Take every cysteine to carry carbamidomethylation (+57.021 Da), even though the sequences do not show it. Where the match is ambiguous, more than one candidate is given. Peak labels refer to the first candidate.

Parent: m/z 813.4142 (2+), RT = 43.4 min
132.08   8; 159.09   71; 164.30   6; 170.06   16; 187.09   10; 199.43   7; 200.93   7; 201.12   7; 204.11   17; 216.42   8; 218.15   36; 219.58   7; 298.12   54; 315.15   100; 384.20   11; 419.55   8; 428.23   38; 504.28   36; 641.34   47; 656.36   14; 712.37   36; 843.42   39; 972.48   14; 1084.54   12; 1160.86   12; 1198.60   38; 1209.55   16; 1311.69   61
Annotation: 218.15 = y2 +AK, 504.28 = y5 +SAQ, 641.34 = y6 +H, 712.37 = y7 +A, 843.42 = y8 +M, 1198.60 = y11 +NLQ, 1311.69 = y12 +L, 315.15 = b2 +WQ, 428.23 = b3 +L, 201.12 = y2-NH3, 298.12 = b2-NH3, 159.09 = immonium W
Likeliest peptide: WQLNLQMAHSAQAK
How sure: 99%
Modified residues: none
Theoretical neutral mass: 1624.8144 Da
Precursor mass error: -0.3 ppm
Source protein: COMM domain-containing protein 10 (COMMD10, Q9Y6G5)
Location: 139-152
Protein's organism: Homo sapiens
Observed mass: 1624.814 Da

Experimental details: The material is from Homo sapiens. The technique used to fragment the peptides was HCD.